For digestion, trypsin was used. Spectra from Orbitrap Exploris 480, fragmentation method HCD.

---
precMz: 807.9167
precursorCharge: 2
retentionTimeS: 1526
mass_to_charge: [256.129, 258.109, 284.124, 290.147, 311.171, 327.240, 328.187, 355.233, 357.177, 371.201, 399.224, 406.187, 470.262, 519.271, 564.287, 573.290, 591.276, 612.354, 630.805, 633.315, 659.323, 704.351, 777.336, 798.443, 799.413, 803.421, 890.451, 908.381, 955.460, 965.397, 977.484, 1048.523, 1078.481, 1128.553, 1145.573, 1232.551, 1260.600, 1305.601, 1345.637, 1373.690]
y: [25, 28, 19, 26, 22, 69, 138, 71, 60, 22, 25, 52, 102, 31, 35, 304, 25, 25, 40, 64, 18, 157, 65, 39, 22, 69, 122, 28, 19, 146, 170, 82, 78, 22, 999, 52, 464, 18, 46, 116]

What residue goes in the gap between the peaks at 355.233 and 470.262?
Gap 115.029: aspartate (D), residue mass 115.027.

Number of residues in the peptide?
The peptide has 16 residues.

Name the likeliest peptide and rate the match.
AAVIDPASSVANLC(+57.02)AR
How sure: near certain

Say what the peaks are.
y11 at 1145.573; y12 at 1260.600; y11^2 at 573.290; y9 at 977.484; y6 at 704.351; internal-VID at 328.187; y8 at 890.451; y13 at 1373.690; b5 at 470.262; y10 at 1048.523; b4 at 355.233; y7 at 803.421; a4 at 327.240; y5 at 633.315; y3 at 406.187; y12^2 at 630.805; y11-18^2 at 564.287; y4 at 519.271; internal-AVID at 399.224; internal-PAS at 256.129; y11-17 at 1128.553; internal-DPA at 284.124
Probably mixed in: VRDAGISVC(+57.02)C(+57.02)GGIIGMGESVDDR/3 at m/z 808.37, with y2 at 290.147; b3 at 371.201; y5 at 591.276; y7 at 777.336; b8 at 798.443; y8 at 908.381; y9 at 965.397; y10 at 1078.481; b12 at 1232.551; b13 at 1345.637